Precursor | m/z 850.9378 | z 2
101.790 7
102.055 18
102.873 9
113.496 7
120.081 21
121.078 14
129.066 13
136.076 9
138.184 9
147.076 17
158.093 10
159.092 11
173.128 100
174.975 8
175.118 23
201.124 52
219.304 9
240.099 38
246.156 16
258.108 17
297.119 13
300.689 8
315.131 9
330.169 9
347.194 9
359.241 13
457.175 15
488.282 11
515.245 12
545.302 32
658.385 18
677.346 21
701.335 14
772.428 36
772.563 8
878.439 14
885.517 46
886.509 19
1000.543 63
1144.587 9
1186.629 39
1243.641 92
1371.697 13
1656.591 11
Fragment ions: y1 = 175.118; y2 = 246.156; y3 = 359.241; y4 = 488.282; y5 = 545.302; y6 = 658.385; y7 = 772.428; y8 = 885.517; y9 = 1000.543; y10 = 1186.629; y11 = 1243.641; y12 = 1371.697; b2 = 201.124; b3 = 330.169; b5 = 515.245; b6 = 701.335; y1-NH3 = 158.093; y12-H2O 2+ = 677.346; a2 = 173.128; internal-EQ-H2O = 240.099; internal-EQ = 258.108; internal-EQG-H2O = 297.119; internal-EQG = 315.131; Imm-E = 102.055; Imm-W = 159.092
Proposed peptide: SIEQGWDLNLGELAR (0.99)
Theoretical neutral mass: 1699.8529 Da
Error: +4.8 ppm
Matched intensity: 77%
Protein: 6-phosphogluconate dehydrogenase, decarboxylating (LOC112286472, A9SWZ7)
Residues: 360-374
Protein's organism: Physcomitrium patens
Precursor neutral mass: 1699.861 Da
Order not shown by the fragments: S1-I2

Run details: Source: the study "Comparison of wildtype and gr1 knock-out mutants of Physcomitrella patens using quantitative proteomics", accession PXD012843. Sample origin: Physcomitrium patens. Experimental condition: material: protonema; treatment: high light; time: 1 h; mixed genotypes: wild type background (plastid roGFP2 sensor line) and gr1 knockout. Digestion: trypsin. Instrument: Q Exactive, HCD.